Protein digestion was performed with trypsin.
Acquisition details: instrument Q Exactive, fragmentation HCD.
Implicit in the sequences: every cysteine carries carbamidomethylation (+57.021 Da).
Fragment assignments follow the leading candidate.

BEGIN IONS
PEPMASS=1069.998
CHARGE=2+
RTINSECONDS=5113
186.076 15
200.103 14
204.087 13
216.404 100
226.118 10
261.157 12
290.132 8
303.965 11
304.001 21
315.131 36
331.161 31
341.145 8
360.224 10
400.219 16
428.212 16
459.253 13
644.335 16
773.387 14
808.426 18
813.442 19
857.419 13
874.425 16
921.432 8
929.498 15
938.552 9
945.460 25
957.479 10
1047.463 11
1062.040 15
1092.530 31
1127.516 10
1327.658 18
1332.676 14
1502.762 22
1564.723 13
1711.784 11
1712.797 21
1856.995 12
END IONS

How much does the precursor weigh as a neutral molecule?
2137.981 Da, obtained as 2 × (m/z − 1.00728).

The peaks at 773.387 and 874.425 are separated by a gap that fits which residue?
The match is threonine (T): gap 101.038, residue mass 101.048.

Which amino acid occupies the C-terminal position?
That is glutamine (Q).

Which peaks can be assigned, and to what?
331.161 is y3 +PSQ, 459.253 is y4 +K, 644.335 is y6 +AN, 773.387 is y7 +E, 874.425 is y8 +T, 945.460 is y9 +A, 1092.530 is y10 +F, 1564.723 is y14, 1711.784 is y15 +F, 200.103 is b2 +AQ, 315.131 is b3 +D, 428.212 is b4 +I, 1047.463 is b9, 400.219 is a4, 1712.797 is y15 isotope

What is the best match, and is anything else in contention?
AQDIFEDDIFATEANKPSQ (prob. 0.99)

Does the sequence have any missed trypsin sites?
No missed sites.

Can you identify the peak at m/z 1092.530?
The peak at m/z 1092.530 is assigned to y10, which represents the last 10 residues (FATEANKPSQ), charge 1+.